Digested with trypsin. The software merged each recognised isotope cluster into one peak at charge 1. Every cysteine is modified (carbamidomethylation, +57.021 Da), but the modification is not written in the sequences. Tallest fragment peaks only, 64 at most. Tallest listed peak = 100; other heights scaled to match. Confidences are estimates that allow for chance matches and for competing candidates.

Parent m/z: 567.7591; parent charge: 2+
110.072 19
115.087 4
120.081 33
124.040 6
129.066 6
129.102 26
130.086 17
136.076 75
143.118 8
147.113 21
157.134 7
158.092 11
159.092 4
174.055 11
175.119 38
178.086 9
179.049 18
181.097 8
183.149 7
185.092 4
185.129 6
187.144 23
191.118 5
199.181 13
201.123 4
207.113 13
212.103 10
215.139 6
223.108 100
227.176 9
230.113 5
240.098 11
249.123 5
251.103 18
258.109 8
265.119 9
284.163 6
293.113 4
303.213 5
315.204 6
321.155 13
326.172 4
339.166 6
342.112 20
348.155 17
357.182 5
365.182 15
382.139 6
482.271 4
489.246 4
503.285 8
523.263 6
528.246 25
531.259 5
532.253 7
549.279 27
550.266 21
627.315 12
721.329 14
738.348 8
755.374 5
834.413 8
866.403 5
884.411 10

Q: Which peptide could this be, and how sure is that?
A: SYEQVYW[Dioxidation]K, probability 90%

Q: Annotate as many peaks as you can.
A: a2 (223.11) | Y immonium (136.08) | y1-H2O (129.10) | y3 (528.25) | y1 (147.11) | b2 (251.10) | y1-NH3 (130.09) | y2-NH3 (348.16) | y2 (365.18) | y4 (627.32) | y6 (884.41) | y5-NH3 (738.35) | y6-H2O (866.40) | y5 (755.37) | W immonium (159.09)

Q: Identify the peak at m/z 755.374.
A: Peak at m/z 755.374, assigned y5: the last 5 residues (QVYWK), charge 1+.

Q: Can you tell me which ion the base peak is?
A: m/z 223.108 corresponds to a2, i.e. the first 2 residues (SY), charge 1+, minus CO.

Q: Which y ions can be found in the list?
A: y1, y2, y3, y4, y5 and y6.